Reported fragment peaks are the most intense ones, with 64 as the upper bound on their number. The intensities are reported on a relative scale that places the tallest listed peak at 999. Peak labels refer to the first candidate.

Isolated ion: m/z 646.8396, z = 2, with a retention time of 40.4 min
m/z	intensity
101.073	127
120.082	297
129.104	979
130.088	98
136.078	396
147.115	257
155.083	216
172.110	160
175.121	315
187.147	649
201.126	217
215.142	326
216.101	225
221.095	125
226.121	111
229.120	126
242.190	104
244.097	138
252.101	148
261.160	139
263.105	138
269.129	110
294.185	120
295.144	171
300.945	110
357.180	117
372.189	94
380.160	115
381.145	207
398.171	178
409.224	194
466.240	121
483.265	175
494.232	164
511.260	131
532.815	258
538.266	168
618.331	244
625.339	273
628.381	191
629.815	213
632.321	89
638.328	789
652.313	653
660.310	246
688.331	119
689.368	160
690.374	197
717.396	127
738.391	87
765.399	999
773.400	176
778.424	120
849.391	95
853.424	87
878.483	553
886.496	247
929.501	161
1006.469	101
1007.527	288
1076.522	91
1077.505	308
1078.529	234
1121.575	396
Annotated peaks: {"136.078": "imm. Y", "172.110": "b1+", "175.121": "y1+", "269.129": "b2-NH3+", "357.180": "int NEI", "398.171": "b3-NH3+", "409.224": "y3+", "511.260": "b4-NH3+", "538.266": "y4+", "638.328": "prec-NH3++", "652.313": "y5+", "738.391": "b6-NH3+", "765.399": "y6+", "878.483": "y7+", "1007.527": "y8+", "1121.575": "y9+"}
Rank 1: (carb)-KNEIINEYAR
Confidence in the match: 90%
PTMs: carbamylation on the N-terminus; Elemental formula: C55H89N17O19; Calculated mass: 1291.6521 Da; Mass error: +9.7 ppm; Matched intensity: 37%; Measured neutral mass: 1291.665 Da; Order not fixed by the main ion series: Y8-A9

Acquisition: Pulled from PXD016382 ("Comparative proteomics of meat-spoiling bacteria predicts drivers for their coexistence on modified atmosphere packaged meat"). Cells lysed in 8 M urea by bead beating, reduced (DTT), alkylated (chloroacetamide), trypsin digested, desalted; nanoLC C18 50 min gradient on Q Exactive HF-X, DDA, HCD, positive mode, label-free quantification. Experimental condition: material: bacterial cells; medium: meat simulation medium; time: exponential growth phase. Digested with trypsin. Spectra were recorded on Q Exactive HF-X using HCD fragmentation.